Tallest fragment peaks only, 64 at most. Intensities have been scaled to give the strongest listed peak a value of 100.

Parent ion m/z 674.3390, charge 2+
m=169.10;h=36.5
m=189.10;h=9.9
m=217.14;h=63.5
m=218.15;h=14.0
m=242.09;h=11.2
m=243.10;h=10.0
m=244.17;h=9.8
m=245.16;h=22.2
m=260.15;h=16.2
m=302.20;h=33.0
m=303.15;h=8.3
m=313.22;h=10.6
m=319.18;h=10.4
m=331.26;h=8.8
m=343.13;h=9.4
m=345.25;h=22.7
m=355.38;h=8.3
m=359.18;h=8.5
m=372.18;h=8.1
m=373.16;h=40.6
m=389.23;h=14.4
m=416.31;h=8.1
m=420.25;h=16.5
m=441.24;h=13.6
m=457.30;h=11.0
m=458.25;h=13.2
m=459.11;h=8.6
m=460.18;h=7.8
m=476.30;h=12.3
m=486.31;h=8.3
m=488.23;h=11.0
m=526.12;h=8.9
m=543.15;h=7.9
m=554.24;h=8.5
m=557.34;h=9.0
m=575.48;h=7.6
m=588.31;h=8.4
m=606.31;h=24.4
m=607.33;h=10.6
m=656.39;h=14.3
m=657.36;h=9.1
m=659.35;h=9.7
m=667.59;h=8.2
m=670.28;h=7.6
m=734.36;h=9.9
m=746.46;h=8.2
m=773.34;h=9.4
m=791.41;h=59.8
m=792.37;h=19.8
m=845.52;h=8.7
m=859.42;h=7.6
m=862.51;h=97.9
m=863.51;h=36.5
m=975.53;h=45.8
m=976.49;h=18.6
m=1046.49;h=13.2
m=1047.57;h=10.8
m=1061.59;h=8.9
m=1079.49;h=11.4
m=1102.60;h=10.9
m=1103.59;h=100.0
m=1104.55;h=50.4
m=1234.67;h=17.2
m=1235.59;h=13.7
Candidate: IMGAIAGQWTDGK
Estimated confidence: firm
Modified residues: none
Formula: C59H94N16O18S
Precursor error: -1.4 ppm
Cleavages seen: 10 of 12
Neutral mass: 1346.663 Da
Ions assigned: 319.18 = y3 +DGK, 420.25 = y4 +T, 606.31 = y5 +W, 734.36 = y6 +Q, 791.41 = y7 +G, 862.51 = y8 +A, 975.53 = y9 +I, 1046.49 = y10 +A, 1103.59 = y11 +G, 1234.67 = y12 +M, 245.16 = b2 +IM, 302.20 = b3 +G, 373.16 = b4 +A, 486.31 = b5 +I, 557.34 = b6 +A, 588.31 = y5-H2O, 543.15 = y11-H2O 2+, 217.14 = a2, 345.25 = a4, 458.25 = a5, 607.33 = y5 M+1, 792.37 = y7 M+1, 863.51 = y8 M+1, 976.49 = y9 M+1, 1047.57 = y10 M+1, 1104.55 = y11 M+1, 1235.59 = y12 M+1

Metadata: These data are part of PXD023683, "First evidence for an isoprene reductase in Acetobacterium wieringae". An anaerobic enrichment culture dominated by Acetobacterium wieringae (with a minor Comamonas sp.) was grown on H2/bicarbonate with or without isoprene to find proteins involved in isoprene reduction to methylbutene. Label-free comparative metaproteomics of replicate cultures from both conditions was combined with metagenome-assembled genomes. The sample: organism: enrichment culture (Acetobacterium wieringae and Comamonas sp.); material: cells; medium: H2/bicarbonate minimal medium; treatment: isoprene; time: 10 days. The protease here was trypsin. Instrument: Orbitrap Fusion Lumos; fragmentation: HCD. The fragment scans are low resolution (about ±0.5 m/z).